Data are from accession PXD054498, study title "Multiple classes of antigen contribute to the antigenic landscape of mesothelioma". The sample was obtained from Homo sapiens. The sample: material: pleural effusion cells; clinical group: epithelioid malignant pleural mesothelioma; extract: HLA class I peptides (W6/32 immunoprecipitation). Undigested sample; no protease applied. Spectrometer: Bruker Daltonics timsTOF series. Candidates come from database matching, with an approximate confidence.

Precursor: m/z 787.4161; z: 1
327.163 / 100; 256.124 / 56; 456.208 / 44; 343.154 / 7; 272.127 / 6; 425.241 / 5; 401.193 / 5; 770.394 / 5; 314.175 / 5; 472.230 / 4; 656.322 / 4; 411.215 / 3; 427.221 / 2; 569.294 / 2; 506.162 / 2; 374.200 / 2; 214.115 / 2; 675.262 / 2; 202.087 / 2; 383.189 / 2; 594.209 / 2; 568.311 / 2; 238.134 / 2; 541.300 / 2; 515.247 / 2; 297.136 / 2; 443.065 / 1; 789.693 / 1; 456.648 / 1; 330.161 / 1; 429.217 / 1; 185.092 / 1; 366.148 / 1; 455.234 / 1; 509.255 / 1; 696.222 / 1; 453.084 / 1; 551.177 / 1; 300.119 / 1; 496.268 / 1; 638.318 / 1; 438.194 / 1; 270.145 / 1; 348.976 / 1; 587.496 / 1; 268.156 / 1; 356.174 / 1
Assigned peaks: 185.092 b2, 214.115 AAA internal, 256.124 b3, 272.127 AAE internal, 314.175 AEL internal, 327.163 b4, 330.161 ELS internal, 343.154 AAAE internal, 438.194 b5-H2O, 456.208 b5, 541.300 a6, 569.294 b6, 638.318 b7-H2O, 656.322 b7, 770.394 precursor-NH3
Putative IDs:
#1 (ac)-AAAAELSL: confident, 99%
Modifications: acetylation on the N-terminus
Calculated mass: 786.4123 Da
Error: -4.5 ppm
Matched intensity: 80%
Bond coverage: 6 of 7
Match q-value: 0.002
Source protein: Eukaryotic translation elongation factor 1 epsilon-1 (EEF1E1, O43324)
Species: Homo sapiens
Observed mass: 786.409 Da
Residues whose order the peaks leave open: A1-A2